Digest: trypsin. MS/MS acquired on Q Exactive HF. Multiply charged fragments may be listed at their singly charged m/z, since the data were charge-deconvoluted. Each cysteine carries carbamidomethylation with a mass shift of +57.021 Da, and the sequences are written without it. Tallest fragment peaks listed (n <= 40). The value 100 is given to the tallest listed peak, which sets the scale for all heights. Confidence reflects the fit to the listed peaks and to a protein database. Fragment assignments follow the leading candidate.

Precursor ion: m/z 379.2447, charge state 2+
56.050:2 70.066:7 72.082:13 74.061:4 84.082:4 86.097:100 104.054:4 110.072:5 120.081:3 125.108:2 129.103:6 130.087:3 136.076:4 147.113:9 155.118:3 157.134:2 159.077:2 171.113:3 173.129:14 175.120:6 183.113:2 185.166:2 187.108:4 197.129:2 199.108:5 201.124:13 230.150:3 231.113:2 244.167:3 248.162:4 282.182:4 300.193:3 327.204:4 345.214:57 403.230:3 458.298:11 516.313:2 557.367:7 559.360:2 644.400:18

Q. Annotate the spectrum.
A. 86.097 immonium L/I, 345.214 y3, 644.400 y6, 173.129 a2, 72.082 immonium V, 201.124 b2, 458.298 y4, 147.113 y1, 70.066 immonium P, 557.367 y5, 129.103 y1-H2O, 199.108 int. PT, 74.061 immonium T, 248.162 y2, 327.204 y3-H2O, 282.182 b3-H2O, 187.108 int. SV, 84.082 immonium K-NH3, 130.087 y1-NH3, 300.193 b3, 230.150 y2-H2O, 171.113 int. PT-CO, 183.113 b2-H2O

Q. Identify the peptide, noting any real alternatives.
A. LSVLPTK (99%)